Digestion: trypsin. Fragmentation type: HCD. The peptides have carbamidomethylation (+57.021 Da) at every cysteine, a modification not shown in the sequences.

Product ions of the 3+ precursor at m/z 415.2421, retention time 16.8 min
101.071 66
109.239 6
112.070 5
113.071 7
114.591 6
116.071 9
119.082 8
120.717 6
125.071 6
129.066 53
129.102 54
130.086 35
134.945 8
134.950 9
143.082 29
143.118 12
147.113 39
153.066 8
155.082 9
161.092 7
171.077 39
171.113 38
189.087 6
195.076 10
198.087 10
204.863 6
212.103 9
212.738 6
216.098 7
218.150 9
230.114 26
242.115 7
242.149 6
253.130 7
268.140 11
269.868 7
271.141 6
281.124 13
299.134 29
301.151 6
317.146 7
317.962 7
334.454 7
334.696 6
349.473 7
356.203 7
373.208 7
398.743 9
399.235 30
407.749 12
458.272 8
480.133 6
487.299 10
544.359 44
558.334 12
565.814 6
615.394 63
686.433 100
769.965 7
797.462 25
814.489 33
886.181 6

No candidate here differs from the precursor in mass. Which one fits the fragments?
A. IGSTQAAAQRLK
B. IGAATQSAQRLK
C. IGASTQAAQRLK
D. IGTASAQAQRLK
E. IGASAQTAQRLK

Answer: C

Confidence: almost certain
Fragment annotation:
147.113 → y1
544.359 → y4
615.394 → y5
686.433 → y6
814.489 → y7
407.749 → y7++
458.272 → y8++
565.814 → y11++
171.113 → b2
242.149 → b3
129.102 → y1-H2O
130.086 → y1-NH3
797.462 → y7-NH3
399.235 → y7-NH3++
143.118 → a2
129.066 → GA internal
143.082 → AA internal
161.092 → ST-CO internal
171.077 → ST-H2O internal
189.087 → ST internal
198.087 → GAS-H2O internal
212.103 → TQ-H2O internal
216.098 → GAS internal
230.114 → TQ internal
271.141 → QAA internal
299.134 → STQ-H2O internal
301.151 → TQA internal
317.146 → STQ internal
356.203 → AQR internal
101.071 → immonium Q